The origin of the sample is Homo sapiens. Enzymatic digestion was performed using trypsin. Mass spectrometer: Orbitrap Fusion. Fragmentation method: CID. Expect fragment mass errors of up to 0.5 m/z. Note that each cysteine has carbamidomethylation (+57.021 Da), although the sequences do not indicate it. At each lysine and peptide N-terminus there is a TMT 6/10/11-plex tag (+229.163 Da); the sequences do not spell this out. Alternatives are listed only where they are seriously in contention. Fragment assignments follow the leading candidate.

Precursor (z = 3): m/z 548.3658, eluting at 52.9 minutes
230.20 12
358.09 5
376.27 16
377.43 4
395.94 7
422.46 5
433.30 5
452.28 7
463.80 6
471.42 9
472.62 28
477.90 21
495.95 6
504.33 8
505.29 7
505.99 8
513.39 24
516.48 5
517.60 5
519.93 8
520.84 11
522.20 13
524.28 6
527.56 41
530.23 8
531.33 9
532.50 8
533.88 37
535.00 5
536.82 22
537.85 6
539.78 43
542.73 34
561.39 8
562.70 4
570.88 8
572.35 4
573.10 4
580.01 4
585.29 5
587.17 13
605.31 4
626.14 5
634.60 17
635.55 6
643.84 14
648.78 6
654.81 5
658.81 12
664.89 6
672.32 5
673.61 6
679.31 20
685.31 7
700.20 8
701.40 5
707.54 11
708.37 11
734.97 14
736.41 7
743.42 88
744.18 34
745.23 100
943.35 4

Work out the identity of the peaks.
376.27 -> y1, 472.62 -> y4++, 536.82 -> y5++, 587.17 -> y6++, 643.84 -> y7++, 679.31 -> y8++, 471.42 -> b3, 572.35 -> b4, 634.60 -> b8++ or y7-H2O++, 542.73 -> parent-H2O+++, 377.43 -> y1 iso1

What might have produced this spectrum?
GAITQPLKK (95%)

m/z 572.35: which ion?
It is b4 at m/z 572.35: the first 4 residues (GAIT), charge 1+.